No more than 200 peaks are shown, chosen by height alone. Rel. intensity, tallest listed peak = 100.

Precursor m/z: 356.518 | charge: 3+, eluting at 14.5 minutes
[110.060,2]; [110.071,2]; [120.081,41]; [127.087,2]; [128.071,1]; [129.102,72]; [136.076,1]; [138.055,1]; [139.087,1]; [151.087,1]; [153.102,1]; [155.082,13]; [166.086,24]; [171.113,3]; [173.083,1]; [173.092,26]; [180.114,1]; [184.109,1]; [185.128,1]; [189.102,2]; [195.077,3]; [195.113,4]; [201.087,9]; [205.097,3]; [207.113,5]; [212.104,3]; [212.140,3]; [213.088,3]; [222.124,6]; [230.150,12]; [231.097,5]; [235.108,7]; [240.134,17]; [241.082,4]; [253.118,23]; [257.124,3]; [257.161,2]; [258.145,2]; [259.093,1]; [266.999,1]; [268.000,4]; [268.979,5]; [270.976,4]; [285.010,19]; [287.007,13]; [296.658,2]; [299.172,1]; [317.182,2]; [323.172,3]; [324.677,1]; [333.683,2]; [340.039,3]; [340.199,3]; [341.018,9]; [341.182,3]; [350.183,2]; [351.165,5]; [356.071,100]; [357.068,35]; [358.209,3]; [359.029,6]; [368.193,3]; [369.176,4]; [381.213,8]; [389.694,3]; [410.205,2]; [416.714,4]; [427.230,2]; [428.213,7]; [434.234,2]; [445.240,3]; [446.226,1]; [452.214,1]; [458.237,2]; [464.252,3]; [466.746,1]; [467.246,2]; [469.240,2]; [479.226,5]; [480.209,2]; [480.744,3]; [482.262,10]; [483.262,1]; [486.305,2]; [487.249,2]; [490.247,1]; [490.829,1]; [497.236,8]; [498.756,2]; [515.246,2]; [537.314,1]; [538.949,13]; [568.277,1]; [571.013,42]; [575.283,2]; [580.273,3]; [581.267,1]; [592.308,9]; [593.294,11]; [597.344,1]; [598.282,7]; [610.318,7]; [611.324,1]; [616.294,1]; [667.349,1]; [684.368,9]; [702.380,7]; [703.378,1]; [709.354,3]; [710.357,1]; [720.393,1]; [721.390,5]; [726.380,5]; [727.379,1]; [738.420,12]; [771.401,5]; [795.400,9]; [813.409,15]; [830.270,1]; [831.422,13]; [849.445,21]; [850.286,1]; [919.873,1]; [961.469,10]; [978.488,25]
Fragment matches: 166.086 = y1+ | 253.118 = y2+ | 381.213 = y3+ | 482.262 = y4+ | 610.318 = y5+ | 738.420 = y6+ | 434.234 = y7++ | 498.756 = y8++ | 201.087 = b2+ | 235.108 = y2-H2O+ | 464.252 = y4-H2O+ | 592.308 = y5-H2O+ | 593.294 = y5-NH3+ | 296.658 = y5-H2O++ | 721.390 = y6-NH3+ | 849.445 = y7-H2O+ | 978.488 = y8-H2O+ | 568.277 = b5-H2O+ | 173.092 = a2+ | 299.172 = int. TKS-H2O | 317.182 = int. TKS | 340.199 = int. KQT-H2O | 358.209 = int. KQT | 445.240 = int. QTKS | 486.305 = int. KQTK | 487.249 = int. EKQT | 515.246 = int. EEKQ | 120.081 = Imm-F | 483.262 = y4+ 13C | 611.324 = y5+ 13C
Peptide matches:
  AEEKQTKSF (99%)
Modifications: none
Explained intensity: 31%
Protein: Vigilin (HDLBP, Q00341)
Residues: 720-728
Protein's organism: Homo sapiens
Order not fixed by the main ion series: none

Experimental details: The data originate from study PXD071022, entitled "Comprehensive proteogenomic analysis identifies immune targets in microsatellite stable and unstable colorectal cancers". The sample comes from Homo sapiens. Sample conditions: material: primary tumor tissue (colon); clinical group: colorectal signet ring cell carcinoma; extract: HLA class I peptides (W6/32 immunoprecipitation). Which protease was used? None; the peptides were measured undigested. The experiment used Orbitrap Ascend as its mass spectrometer.